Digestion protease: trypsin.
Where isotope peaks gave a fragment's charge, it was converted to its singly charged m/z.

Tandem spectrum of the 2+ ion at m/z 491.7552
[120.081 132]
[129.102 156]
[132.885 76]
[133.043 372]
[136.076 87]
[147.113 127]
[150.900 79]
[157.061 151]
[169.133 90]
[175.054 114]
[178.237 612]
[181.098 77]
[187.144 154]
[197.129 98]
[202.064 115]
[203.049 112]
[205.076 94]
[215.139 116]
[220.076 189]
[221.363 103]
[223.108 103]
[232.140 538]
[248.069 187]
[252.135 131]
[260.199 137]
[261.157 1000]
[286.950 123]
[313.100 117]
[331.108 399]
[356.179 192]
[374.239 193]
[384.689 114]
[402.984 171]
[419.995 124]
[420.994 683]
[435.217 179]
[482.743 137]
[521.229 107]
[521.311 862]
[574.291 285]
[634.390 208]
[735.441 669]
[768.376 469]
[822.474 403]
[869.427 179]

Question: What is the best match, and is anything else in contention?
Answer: {"C[+57.0215]STIFIGGK": 0.99}

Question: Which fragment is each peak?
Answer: 261.157 y3, 521.311 y5, 735.441 y7, 822.474 y8, 331.108 b3-H2O, 133.043 a1, 634.390 y6, 374.239 y4, 220.076 a2, 248.069 b2, 129.102 y1-H2O, 187.144 int(TI-CO), 482.743 precursor-H2O++, 120.081 imm F, 147.113 y1, 215.139 int(TI), 197.129 int(TI-H2O)

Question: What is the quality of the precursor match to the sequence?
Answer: Error in ppm: +0.5 (calculated m/z 491.7550).

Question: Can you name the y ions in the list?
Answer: y1, y3, y4, y5, y6, y7 and y8.